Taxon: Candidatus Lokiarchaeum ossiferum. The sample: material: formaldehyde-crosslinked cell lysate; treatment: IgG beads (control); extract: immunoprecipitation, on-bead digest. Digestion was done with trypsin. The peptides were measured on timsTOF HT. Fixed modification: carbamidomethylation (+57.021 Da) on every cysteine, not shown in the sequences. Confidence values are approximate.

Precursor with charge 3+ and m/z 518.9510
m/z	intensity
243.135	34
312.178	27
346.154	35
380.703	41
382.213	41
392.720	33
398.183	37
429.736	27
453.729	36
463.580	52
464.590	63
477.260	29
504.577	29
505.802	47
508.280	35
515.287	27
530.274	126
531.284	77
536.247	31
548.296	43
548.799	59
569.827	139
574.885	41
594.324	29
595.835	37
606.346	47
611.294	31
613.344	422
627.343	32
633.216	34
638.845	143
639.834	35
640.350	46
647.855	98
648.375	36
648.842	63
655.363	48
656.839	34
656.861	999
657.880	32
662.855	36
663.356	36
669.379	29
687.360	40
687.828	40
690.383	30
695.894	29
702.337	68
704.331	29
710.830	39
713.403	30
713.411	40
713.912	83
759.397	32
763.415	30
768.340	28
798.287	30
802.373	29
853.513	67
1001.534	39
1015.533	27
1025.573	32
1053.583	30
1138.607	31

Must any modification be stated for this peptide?
Yes. On the peptide: acetylation on the N-terminus.

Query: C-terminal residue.
Arginine, i.e. R.

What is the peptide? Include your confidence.
#1 [+42.0106]-SLSSERPIIFAHR (0.99)

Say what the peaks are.
y2 (312.178), y4 (530.274), y7 (853.513), y9^2 (569.827), y10^2 (613.344), y11^2 (656.861), y12^2 (713.403), b2 (243.135), b6 (702.337), b9 (1025.573), y11-18^2 (647.855)

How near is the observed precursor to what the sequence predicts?
The m/z calculates to 518.9511, so the error is -0.2 ppm.

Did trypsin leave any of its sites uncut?
None.

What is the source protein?
GP-PDE domain-containing protein (NEF87_003300, A0ABY6HUB6), residues 2 to 14.

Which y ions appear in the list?
y2, y4, y7, y9, y10, y11 and y12.